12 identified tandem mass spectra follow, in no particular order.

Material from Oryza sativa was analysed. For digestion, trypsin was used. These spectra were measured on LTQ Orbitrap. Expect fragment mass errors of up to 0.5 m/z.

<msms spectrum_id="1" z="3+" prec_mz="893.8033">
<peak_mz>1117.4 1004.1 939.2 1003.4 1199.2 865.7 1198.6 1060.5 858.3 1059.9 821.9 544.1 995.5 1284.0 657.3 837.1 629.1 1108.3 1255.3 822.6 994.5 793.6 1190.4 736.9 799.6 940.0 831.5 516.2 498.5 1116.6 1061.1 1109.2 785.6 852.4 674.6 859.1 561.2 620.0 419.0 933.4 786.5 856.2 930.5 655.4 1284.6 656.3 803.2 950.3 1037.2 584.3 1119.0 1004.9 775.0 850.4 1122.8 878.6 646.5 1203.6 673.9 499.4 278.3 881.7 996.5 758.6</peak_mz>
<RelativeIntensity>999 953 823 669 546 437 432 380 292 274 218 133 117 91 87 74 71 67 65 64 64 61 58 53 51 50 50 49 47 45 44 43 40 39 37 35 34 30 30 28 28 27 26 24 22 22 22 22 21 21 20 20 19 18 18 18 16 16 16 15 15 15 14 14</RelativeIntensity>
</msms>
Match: IGIYNLEFSGLYAAGDSAIGAPARPR (prob. 99%)
PTMs: none | Formula: C121H187N33O36 | Calculated monoisotopic mass: 2678.3816 Da | Precursor mass error: +2.4 ppm | Order taken from the database: G10-L11, G15-D16, S17-R26
Peak labels:
y10^2 498.5
b5-NH3 544.1
b5 561.2
y12^2 584.3
y13^2 620.0
y14^2 655.4
b6-NH3 657.3
b6 674.6
y15^2 736.9
b7 803.2
y17^2 821.9
y18^2 865.7
b8-NH3 933.4
y19^2 939.2
b8 950.3
y10 995.5
y10 iso1 996.5
y20^2 1003.4
y21^2 1060.5
y22^2 1117.4
y23^2 1198.6
y24^2 1255.3
y25^2 1284.0

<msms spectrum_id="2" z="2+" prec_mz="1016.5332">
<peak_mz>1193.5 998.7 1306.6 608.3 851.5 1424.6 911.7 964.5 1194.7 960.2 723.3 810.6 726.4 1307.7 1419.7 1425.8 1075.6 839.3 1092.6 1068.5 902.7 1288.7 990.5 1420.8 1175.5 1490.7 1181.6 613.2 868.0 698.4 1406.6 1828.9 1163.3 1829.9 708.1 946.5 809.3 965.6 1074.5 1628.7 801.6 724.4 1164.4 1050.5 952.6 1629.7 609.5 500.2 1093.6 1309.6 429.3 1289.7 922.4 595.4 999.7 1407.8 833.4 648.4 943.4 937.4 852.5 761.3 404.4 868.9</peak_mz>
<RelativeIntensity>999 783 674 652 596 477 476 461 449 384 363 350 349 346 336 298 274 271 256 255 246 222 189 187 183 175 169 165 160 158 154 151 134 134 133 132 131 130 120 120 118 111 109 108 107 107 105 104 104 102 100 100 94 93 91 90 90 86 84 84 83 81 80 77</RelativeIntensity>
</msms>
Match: LPSDEALLTQIKDGFAEGK (prob. 99%)
PTMs: none | Formula: C90H146N22O31 | Calculated monoisotopic mass: 2031.0524 Da | Precursor mass error: -0.3 ppm | Order taken from the database: G14-F15, A16-E17
Peak labels:
y4 404.4
b6-H2O 595.4
y6 608.3
y6 iso1 609.5
b6 613.2
a7 698.4
b7-H2O 708.1
y7 723.3
y7 iso1 724.4
b7 726.4
y15-H2O^2 801.6
y15^2 810.6
y8-H2O 833.4
b8 839.3
y8 851.5
y8 iso1 852.5
y16^2 868.0
y17^2 911.7
b9-H2O 922.4
b18^2 943.4
y9-H2O 946.5
y18^2 960.2
y9 964.5
y9 iso1 965.6
b10-H2O 1050.5
b10 1068.5
y10-H2O 1074.5
y10 1092.6
y10 iso1 1093.6
y11-H2O 1175.5
b11 1181.6
y11 1193.5
y11 iso1 1194.7
y12-H2O 1288.7
y12-H2O iso1 1289.7
y12 1306.6
y12 iso1 1307.7
b12 1309.6
b13-H2O 1406.6
y13 1419.7
y13 iso1 1420.8
b13 1424.6
b13 iso1 1425.8
y14 1490.7
b15 1628.7
b15 iso1 1629.7
b17 1828.9
b17 iso1 1829.9

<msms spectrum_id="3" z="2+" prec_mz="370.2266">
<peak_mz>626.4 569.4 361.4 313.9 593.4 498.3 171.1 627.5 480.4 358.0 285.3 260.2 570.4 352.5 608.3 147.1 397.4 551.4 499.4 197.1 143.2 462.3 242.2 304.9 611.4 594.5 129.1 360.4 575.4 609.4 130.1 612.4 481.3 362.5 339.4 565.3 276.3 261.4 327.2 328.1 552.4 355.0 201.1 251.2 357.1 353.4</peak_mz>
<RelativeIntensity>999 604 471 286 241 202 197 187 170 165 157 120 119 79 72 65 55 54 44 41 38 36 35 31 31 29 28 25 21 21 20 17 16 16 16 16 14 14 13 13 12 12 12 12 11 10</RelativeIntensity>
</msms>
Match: LGATHLK (prob. 99%)
PTMs: none | Formula: C33H58N10O9 | Calculated monoisotopic mass: 738.4388 Da | Precursor mass error: -0.2 ppm | Order taken from the database: none
Peak labels:
y1-H2O 129.1
a2 143.2
y1 147.1
b2 171.1
y2 260.2
y5^2 285.3
y6^2 313.9
prec-H2O^2 361.4
y3 397.4
b5-H2O 462.3
b5 480.4
y4 498.3
y4 iso1 499.4
y5-H2O 551.4
y5-H2O iso1 552.4
y5 569.4
y5 iso1 570.4
b6-H2O 575.4
b6 593.4
b6 iso1 594.5
y6-H2O 608.3
y6 626.4
y6 iso1 627.5

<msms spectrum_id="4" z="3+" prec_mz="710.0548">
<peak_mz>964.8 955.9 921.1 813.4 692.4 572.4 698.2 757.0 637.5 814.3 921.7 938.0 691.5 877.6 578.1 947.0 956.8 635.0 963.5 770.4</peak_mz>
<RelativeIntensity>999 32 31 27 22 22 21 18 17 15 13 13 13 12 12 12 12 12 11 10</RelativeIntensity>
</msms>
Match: TVSSQLEDLLDKNLGLGPTK (prob. 90%)
PTMs: none | Formula: C92H158N24O33 | Calculated monoisotopic mass: 2127.1423 Da | Precursor mass error: +0.1 ppm | Order taken from the database: T1-V2, S4-Q5, L6-E7, D8-L14, G15-K20
Peak labels:
y6 572.4
y13^2 692.4
y15^2 813.4
y17^2 921.1
y18^2 964.8

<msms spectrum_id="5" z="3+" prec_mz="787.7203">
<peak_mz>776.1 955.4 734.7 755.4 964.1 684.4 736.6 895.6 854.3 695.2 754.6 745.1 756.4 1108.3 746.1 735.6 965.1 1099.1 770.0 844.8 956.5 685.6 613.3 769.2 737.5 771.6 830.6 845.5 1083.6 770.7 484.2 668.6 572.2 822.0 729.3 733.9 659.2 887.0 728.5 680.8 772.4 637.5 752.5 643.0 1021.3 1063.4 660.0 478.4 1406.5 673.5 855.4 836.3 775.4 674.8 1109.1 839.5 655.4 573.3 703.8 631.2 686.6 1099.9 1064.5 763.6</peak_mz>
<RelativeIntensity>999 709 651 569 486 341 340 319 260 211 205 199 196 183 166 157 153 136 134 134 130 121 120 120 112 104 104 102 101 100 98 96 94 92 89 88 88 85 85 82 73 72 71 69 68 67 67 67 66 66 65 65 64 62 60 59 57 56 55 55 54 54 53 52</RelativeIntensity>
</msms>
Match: ASYIHTFNETNGATVAAEVTHK (prob. 99%)
PTMs: none | Formula: C103H157N29O35 | Calculated monoisotopic mass: 2360.1397 Da | Precursor mass error: -0.3 ppm | Order taken from the database: A1-Y3, N8-E9, T10-N11, V19-H21
Peak labels:
y9^2 478.4
y4 484.2
b5 572.2
y5 613.3
b6-H2O 655.4
b12-H2O^2 659.2
b12^2 668.6
y19^3 680.8
y6 684.4
y6 iso1 685.6
b13^2 703.8
b14^2 754.6
y7 755.4
y7 iso1 756.4
y15^2 771.6
b16-H2O^2 830.6
b16^2 839.5
y16^2 844.8
y17^2 895.6
y9 955.4
y9 iso1 956.5
y18^2 964.1
b9 1063.4
b9 iso1 1064.5
y11 1083.6
b21-H2O^2 1099.1
b21^2 1108.3
b13 1406.5

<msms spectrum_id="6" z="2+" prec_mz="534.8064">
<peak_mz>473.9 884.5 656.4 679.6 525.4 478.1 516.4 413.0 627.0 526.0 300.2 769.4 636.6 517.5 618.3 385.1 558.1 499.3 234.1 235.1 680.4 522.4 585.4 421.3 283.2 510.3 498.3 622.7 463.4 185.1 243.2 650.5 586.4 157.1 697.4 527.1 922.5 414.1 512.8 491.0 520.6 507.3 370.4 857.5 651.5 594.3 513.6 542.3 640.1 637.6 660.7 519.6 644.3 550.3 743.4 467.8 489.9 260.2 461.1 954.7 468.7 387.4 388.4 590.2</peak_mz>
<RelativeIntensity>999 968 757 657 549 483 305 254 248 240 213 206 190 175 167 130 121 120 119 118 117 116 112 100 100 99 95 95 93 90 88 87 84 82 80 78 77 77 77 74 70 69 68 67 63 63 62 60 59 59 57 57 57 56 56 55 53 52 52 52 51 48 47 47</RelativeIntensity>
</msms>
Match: AIDINPGQLK (prob. 99%)
PTMs: none | Formula: C47H81N13O15 | Calculated monoisotopic mass: 1067.5975 Da | Precursor mass error: +0.7 ppm | Order taken from the database: A1-I2, P6-Q8
Peak labels:
a2 157.1
b2 185.1
y2-NH3 243.2
y2 260.2
b3 300.2
y9^2 or a5 499.3
b5-NH3 510.3
prec-H2O^2 526.0
y5 542.3
y6 656.4
y7 769.4
y8 884.5
b9 922.5

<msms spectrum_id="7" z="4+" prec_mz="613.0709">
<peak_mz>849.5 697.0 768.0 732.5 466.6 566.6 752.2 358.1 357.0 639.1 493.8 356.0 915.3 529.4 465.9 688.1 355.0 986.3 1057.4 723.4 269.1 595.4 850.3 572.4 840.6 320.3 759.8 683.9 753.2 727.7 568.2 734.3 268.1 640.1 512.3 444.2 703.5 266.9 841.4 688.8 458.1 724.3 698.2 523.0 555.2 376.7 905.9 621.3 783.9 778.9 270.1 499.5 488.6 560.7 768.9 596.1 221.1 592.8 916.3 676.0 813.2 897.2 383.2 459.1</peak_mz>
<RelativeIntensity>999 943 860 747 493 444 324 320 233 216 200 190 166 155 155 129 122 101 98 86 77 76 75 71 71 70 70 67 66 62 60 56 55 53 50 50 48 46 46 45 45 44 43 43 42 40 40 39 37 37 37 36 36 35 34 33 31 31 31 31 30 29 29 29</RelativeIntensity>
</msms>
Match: VGLLGGAAIYAAFNSLYNVEGGHR (prob. 99%)
PTMs: none | Formula: C111H169N31O32 | Calculated monoisotopic mass: 2448.2550 Da | Precursor mass error: -0.2 ppm | Order taken from the database: V1-L4, G5-A7, F13-L16, Y17-R24
Peak labels:
a4 355.0
b4 383.2
y8^2 466.6
b11^2 493.8
b12^2 529.4
y15^3 or y10^2 566.6
b7 568.2
b8 639.1
b8 iso1 640.1
y12-NH3^2 or y12-H2O^2 688.1
y12^2 697.0
y13-H2O^2 or y13-NH3^2 723.4
y13^2 732.5
b9-H2O 734.3
b9 752.2
b9 iso1 753.2
y14^2 or y7 768.0
y15^2 849.5
y16^2 905.9
b10 915.3
b10 iso1 916.3
b11 986.3
b12 1057.4

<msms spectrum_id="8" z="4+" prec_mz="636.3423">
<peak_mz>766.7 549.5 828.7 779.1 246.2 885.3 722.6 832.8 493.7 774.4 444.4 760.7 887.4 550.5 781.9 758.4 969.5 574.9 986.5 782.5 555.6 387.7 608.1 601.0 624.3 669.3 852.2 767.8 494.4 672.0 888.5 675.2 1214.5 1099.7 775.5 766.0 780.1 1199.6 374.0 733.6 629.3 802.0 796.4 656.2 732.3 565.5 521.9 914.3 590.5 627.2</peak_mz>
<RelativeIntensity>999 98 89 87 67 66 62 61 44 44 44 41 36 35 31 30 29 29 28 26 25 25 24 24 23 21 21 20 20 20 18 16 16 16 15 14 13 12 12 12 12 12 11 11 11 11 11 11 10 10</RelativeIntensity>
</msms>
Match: RPTC[+57.0215]C[+57.0215]VLVLTKPAKGELEEDVK (prob. 90%)
PTMs: carbamidomethylation on C4 and carbamidomethylation on C5 | Formula: C109H188N30O35S2 | Calculated monoisotopic mass: 2541.3295 Da | Precursor mass error: +4.2 ppm | Order taken from the database: R1-V6, P12-D20, V21-K22
Peak labels:
y2 246.2
b6^2 387.7
b7^2 444.4
b10^2 601.0
y11^2 608.1
y13^2 722.6
b20^3 766.7
b6 774.4
b6 iso1 775.5
y14^2 779.1
y15^2 828.7
y16^2 885.3
b7 887.4
b7 iso1 888.5
b8-NH3 969.5
b8 986.5

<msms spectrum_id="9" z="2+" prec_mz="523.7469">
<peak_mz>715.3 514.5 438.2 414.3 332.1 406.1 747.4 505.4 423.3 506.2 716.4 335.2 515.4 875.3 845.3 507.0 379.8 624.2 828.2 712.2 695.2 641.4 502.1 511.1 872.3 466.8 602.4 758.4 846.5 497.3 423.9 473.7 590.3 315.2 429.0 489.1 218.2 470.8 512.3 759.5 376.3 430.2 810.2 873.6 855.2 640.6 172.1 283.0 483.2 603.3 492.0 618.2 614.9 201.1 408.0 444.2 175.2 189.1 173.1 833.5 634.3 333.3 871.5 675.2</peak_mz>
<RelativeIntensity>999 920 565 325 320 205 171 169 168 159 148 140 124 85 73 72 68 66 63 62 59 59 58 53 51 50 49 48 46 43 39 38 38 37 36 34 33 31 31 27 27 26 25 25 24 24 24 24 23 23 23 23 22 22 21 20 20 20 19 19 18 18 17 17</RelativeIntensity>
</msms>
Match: GNC[+57.0215]PVLAC[+57.0215]R (prob. 99%)
PTMs: carbamidomethylation on C3 and carbamidomethylation on C8 | Formula: C41H71N15O13S2 | Calculated monoisotopic mass: 1045.4797 Da | Precursor mass error: -0.5 ppm | Order taken from the database: G1-N2, V5-L6
Peak labels:
b2 172.1
b3 332.1
y2 335.2
y3 406.1
b4 429.0
y7^2 438.2
y4-NH3 502.1
b5-NH3 511.1
prec-H2O^2 514.5
y5 618.2
b6-NH3 624.2
b6 641.4
b7-NH3 695.2
b7 712.2
y6 715.3
y6 iso1 716.4
b8 872.3
y7 875.3

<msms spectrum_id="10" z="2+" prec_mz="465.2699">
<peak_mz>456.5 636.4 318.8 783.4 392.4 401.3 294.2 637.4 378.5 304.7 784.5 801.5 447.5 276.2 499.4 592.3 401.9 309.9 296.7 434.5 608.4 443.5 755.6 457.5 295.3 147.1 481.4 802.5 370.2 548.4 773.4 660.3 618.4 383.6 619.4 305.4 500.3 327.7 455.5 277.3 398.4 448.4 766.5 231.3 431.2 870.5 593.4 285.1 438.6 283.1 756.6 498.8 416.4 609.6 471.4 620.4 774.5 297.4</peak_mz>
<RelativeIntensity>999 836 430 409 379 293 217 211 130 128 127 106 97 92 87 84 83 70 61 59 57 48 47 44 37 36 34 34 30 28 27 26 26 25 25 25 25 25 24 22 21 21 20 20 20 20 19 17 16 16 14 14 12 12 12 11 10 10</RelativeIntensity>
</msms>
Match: RLGATHFK (prob. 98%)
PTMs: none | Formula: C42H68N14O10 | Calculated monoisotopic mass: 928.5243 Da | Precursor mass error: +1.0 ppm | Order taken from the database: G3-A4
Peak labels:
y1 147.1
y2-H2O 276.2
y2 294.2
b6^2 318.8
a4 370.2
y7-H2O^2 378.5
b7^2 392.4
b4 398.4
y3 431.2
prec-H2O^2 456.5
b5-H2O 481.4
b5 499.4
b5 iso1 500.3
a6 608.4
b6-H2O 618.4
b6 636.4
b6 iso1 637.4
y6 660.3
b7-NH3 766.5
y7 773.4
y7 iso1 774.5
b7 783.4
b7 iso1 784.5

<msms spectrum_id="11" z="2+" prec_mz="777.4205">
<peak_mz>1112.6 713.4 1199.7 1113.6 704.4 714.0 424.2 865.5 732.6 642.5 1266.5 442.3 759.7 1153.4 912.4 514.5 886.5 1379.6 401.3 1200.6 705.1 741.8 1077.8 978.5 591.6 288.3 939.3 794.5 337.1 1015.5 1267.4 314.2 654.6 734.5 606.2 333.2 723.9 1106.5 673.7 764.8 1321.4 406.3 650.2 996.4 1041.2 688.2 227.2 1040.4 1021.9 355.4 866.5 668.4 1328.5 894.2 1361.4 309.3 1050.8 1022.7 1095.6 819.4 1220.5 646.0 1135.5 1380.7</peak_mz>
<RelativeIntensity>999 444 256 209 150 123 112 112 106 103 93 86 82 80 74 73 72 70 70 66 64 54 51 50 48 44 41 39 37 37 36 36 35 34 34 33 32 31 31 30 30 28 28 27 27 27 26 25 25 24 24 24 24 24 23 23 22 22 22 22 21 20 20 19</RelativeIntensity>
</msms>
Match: AGPESPELMQILLR (prob. 99%)
PTMs: none | Formula: C68H116N18O21S | Calculated monoisotopic mass: 1552.8283 Da | Precursor mass error: -1.2 ppm | Order taken from the database: A1-G2, P3-E4, L8-M9
Peak labels:
y2 288.3
b4-H2O 337.1
y3 401.3
b5-H2O 424.2
b5 442.3
y4 514.5
y5 642.5
b7-H2O 650.2
b7 668.4
y12-H2O^2 704.4
y12^2 713.4
y7 886.5
b9 912.4
y8 1015.5
b10 1040.4
y9-NH3 1095.6
y9 1112.6
y9 iso1 1113.6
b11-H2O 1135.5
b11 1153.4
y10 1199.7
y10 iso1 1200.6
b12 1266.5
b12 iso1 1267.4
b13 1379.6
b13 iso1 1380.7

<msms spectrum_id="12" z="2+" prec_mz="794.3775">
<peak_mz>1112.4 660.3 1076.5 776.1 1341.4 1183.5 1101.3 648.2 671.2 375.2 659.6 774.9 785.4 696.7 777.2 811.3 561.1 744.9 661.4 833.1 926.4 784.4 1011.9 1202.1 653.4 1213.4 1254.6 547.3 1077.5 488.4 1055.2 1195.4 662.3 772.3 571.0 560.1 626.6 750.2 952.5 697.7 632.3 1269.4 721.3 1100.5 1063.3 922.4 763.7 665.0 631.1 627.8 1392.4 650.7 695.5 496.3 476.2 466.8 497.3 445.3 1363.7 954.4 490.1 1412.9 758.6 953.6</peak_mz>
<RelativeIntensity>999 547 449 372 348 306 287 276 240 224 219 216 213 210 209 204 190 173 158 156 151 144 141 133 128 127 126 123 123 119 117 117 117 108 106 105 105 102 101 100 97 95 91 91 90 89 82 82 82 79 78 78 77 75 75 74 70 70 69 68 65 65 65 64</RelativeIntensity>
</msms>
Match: VFSAAGEDYC[+57.0215]LTVR (prob. 99%)
PTMs: carbamidomethylation on C10 | Formula: C69H106N18O23S | Calculated monoisotopic mass: 1586.7399 Da | Precursor mass error: +0.3 ppm | Order taken from the database: G6-E7, T12-R14
Peak labels:
y3 375.2
b5 476.2
y4 488.4
y5 648.2
y12^2 671.2
y13^2 744.9
prec-H2O^2 785.4
y6 811.3
b9-H2O 922.4
y7 926.4
y9 1112.4
y10 1183.5
b11-H2O 1195.4
b11 1213.4
y11 1254.6
y12 1341.4